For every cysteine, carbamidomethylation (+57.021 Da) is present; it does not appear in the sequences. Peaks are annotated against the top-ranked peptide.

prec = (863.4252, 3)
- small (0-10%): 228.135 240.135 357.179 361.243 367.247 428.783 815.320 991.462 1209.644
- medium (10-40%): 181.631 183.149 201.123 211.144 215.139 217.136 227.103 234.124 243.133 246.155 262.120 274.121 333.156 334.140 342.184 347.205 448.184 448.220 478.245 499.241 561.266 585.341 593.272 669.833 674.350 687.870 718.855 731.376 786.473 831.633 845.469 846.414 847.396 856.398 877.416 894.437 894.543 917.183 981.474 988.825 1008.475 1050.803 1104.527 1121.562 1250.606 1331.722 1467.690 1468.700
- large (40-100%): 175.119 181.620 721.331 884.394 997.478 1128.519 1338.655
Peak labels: 175.119 (y1), 246.155 (y2), 347.205 (y3), 478.245 (y4), 593.272 (y5), 721.331 (y6), 884.394 (y7), 997.478 (y8), 499.241 (y8(2+)), 1128.519 (y9), 1338.655 (y11), 669.833 (y11(2+)), 1467.690 (y12), 262.120 (b2), 333.156 (b3), 448.184 (b4), 561.266 (b5), 674.350 (b6), 731.376 (b7), 894.437 (b8), 1008.475 (b9), 1121.562 (b10), 1250.606 (b11), 877.416 (b8-17), 991.462 (b9-17), 1104.527 (b10-17), 234.124 (a2), 183.149 (int PI-28), 211.144 (int PI), 215.139 (int IE-28), 227.103 (int EP), 228.135 (int NI), 243.133 (int IE), 334.140 (int FAD), 342.184 (int PIM), 357.179 (int NIE), 448.220 (int LGYN), 1468.700 (y12 isotope)
Match: NFADILGYNIEPIMLYQDMTAR, 99%
Calculated mass: 2587.2451 Da
Mass error: +3.4 ppm
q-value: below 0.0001

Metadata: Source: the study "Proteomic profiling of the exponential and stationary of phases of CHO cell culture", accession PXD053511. The sample was obtained from Cricetulus griseus. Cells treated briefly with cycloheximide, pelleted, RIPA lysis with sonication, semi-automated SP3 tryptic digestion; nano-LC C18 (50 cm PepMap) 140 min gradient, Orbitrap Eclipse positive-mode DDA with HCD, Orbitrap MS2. Experimental condition: strain: CHO-K1GS (non-antibody producing); material: cell pellet; medium: CD FortiCHO with 4 mM L-glutamine; treatment: cycloheximide before harvest; dose: 100 µg/ml for 5 min; time: 96 h (exponential phase). The digest was prepared with trypsin. Recorded with HCD fragmentation (instrument: Orbitrap Eclipse).